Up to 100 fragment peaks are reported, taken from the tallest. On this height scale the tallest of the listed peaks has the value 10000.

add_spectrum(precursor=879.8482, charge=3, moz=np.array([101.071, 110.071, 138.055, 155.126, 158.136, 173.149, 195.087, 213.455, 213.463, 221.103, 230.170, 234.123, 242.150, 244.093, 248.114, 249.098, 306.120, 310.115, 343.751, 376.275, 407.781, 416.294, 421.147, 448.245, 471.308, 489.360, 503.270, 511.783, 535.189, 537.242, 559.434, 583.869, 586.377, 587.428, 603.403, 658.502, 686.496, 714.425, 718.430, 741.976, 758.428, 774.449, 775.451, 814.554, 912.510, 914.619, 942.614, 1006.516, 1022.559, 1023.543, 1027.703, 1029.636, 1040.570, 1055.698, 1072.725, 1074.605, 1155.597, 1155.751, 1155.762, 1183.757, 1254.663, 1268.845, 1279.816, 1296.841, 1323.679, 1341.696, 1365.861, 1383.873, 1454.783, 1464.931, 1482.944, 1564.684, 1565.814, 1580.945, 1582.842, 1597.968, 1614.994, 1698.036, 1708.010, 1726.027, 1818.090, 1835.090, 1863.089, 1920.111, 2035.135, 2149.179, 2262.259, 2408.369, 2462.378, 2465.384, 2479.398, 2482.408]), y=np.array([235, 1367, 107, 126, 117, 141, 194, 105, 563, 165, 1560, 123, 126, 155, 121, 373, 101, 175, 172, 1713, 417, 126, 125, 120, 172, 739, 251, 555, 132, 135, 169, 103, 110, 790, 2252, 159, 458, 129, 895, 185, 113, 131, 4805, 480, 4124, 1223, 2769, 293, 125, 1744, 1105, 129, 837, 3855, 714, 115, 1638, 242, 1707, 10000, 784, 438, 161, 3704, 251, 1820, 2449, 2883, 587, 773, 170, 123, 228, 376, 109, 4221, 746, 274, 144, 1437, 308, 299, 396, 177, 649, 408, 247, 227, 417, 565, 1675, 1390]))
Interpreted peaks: 101.071 Imm-Q; 110.071 Imm-H; 195.087 internal-HG; 230.170 intact tag; 242.150 internal-QL; 244.093 internal-DQ; 310.115 internal-HGD; 343.751 b2++; 376.275 y1+; 407.781 b3++; 448.245 y6-NH3++; 489.360 y2+; 511.783 y7-H2O++; 559.434 a1+; 583.869 b6-NH3++; 586.377 y3-NH3+; 587.428 b1+; 603.403 y3+; 658.502 a2+; 686.496 b2+; 718.430 y4+; 741.976 b9++; 758.428 y5-NH3+; 775.451 y5+; 814.554 b3+; 912.510 y6+; 914.619 a4+; 942.614 b4+; 1022.559 y7-H2O+; 1023.543 y7-NH3+; 1027.703 a5+; 1040.570 y7+; 1055.698 b5+; 1155.597 y8+; 1155.762 a6+; 1183.757 b6+; 1254.663 y9+; 1268.845 a7+; 1279.816 b7-NH3+; 1296.841 b7+; 1323.679 y10-H2O+; 1341.696 y10+; 1365.861 b8-H2O+; 1383.873 b8+; 1454.783 y11+; 1464.931 b9-H2O+; 1482.944 b9+; 1565.814 y12-NH3+; 1580.945 b10-NH3+; 1582.842 y12+; 1597.968 b10+; 1698.036 a11+; 1708.010 b11-H2O+; 1726.027 b11+; 1835.090 a12+; 1863.089 b12+; 1920.111 b13+; 2035.135 b14+; 2149.179 b15+; 2262.259 b16+
ID: [+229.1629]-K[+229.1629]VQQLQISVDQHGDNLK[+229.1629], probability 99%
Elemental formula: C107[13C]12H200N29[15N]3O34 | Monoisotopic mass: 2636.5218 Da | Error: +0.4 ppm | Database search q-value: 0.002 | Measured neutral mass: 2636.523 Da | Termini: one end was not made by the enzyme

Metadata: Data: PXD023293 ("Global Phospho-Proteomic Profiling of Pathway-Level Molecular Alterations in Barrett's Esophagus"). The material is from Homo sapiens. The digest was prepared with trypsin. Instrument = Q Exactive HF-X. Peaks come from MaxQuant's processed lists, in which most multiply charged fragments are given as 1+.